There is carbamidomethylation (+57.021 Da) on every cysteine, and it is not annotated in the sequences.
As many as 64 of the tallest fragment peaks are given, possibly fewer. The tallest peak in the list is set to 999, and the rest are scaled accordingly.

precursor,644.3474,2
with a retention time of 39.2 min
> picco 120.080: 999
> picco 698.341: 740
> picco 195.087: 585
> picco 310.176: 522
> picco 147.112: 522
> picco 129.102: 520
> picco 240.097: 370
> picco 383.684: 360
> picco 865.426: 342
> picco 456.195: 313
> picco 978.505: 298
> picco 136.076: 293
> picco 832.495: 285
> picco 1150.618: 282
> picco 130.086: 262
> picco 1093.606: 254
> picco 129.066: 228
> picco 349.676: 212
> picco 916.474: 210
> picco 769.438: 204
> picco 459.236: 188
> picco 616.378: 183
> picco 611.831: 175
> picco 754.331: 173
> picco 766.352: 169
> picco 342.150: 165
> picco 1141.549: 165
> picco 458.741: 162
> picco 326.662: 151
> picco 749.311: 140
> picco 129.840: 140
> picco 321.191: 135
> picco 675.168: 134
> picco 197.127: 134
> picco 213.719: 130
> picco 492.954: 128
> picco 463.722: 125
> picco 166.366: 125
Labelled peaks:
147.112 → y1 +K
310.176 → y2 +Y
832.495 → y7
1093.606 → y9 +FN
1150.618 → y10 +G
195.087 → b2 +HG
342.150 → b3 +F
456.195 → b4 +N
326.662 → b6²⁺ +PV
766.352 → b7 +N
383.684 → b7²⁺
865.426 → b8 +V
978.505 → b9 +L
129.102 → y1-H2O
130.086 → y1-NH3
197.127 → PV internal
120.080 → immonium F
136.076 → immonium Y
Hits:
- HGFNPVNVLYK	confident
Mods: none
Calculated mass: 1286.6772 Da
Mass error: +2.4 ppm
Cleavages seen: 9 of 10
Source protein: HORMA domain-containing protein (htp-1, Q20305)
Taxon: Caenorhabditis elegans
Precursor neutral mass: 1286.680 Da

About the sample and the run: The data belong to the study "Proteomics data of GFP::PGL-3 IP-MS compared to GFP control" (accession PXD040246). The sample analysed here came from Caenorhabditis elegans. The sample: material: embryos; treatment: heat stress (26 °C); extract: GFP-Trap immunoprecipitation. The proteins had been digested by trypsin. Fragmentation: HCD; instrument: Orbitrap Exploris 480.